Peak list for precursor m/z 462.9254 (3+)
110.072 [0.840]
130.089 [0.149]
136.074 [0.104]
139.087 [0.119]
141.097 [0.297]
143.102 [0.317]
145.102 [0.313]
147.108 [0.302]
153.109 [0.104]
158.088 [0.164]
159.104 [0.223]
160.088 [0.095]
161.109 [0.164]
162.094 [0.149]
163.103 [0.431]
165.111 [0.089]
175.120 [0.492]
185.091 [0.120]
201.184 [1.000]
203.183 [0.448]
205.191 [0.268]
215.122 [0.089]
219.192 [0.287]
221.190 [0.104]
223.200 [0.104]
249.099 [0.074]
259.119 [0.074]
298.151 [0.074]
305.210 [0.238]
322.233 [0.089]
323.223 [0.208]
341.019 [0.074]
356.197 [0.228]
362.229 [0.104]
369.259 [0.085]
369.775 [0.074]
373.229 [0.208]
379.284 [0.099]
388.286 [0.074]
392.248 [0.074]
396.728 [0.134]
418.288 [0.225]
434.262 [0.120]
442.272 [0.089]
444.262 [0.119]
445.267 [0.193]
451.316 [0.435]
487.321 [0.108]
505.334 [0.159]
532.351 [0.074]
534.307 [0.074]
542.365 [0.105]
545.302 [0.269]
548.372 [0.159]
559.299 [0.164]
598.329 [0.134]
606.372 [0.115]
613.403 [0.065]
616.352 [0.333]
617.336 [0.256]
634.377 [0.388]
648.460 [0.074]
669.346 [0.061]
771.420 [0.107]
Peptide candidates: {"[iTRAQ8plex]-LSEHATAPTR": "very high"}
Modified residues: an iTRAQ 8-plex tag on the N-terminus
Cleavages seen: 7 of 9
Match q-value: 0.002
Source protein: Deoxyuridine 5'-triphosphate nucleotidohydrolase, mitochondrial (DUT, P33316)
Observed mass: 1385.754 Da
Peaks accounted for: immonium H at 110.072; y1 at 175.120; b3 at 634.377; y6 at 616.352; y5 at 545.302; y3-NH3 at 356.197; y3 at 373.229; b2 at 505.334; y6-H2O at 598.329; y4 at 444.262; a3 at 606.372; b2-H2O at 487.321; b4 at 771.420

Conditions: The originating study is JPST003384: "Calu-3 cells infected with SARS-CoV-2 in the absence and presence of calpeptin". Sample: Homo sapiens. Protease for the digest: trypsin. The measurements were made on TripleTOF 5600.